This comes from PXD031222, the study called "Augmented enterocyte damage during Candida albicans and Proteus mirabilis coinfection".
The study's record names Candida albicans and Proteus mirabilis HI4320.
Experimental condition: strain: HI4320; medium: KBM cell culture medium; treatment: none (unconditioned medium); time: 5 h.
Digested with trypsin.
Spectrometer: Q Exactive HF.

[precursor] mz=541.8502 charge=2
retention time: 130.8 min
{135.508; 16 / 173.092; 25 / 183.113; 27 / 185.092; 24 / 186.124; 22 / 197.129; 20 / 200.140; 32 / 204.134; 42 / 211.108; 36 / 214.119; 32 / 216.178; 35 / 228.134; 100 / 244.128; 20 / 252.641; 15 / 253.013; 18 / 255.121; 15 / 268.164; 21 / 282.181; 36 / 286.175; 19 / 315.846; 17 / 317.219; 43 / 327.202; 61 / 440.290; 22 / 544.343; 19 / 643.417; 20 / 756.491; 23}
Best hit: LNVLVNILGK, probability 99%
Modifications: none; Theoretical neutral mass: 1081.6859 Da; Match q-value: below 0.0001; Protein match: 2-oxoglutarate dehydrogenase E1 component (sucA, B4ESQ9); Protein's organism: Proteus mirabilis
Fragment matches:
{135.508; 16 "?" / 173.092; 25 "?" / 183.113; 27 "?" / 185.092; 24 "?" / 186.124; 22 "y2-H2O" / 197.129; 20 "?" / 200.140; 32 "a2" / 204.134; 42 "y2" / 211.108; 36 "b2-NH3" / 214.119; 32 "internal NV" / 216.178; 35 "?" / 228.134; 100 "b2" / 244.128; 20 "?" / 252.641; 15 "?" / 253.013; 18 "?" / 255.121; 15 "?" / 268.164; 21 "?" / 282.181; 36 "?" / 286.175; 19 "?" / 315.846; 17 "?" / 317.219; 43 "y3" / 327.202; 61 "b3" / 440.290; 22 "b4" / 544.343; 19 "y5" / 643.417; 20 "y6" / 756.491; 23 "y7"}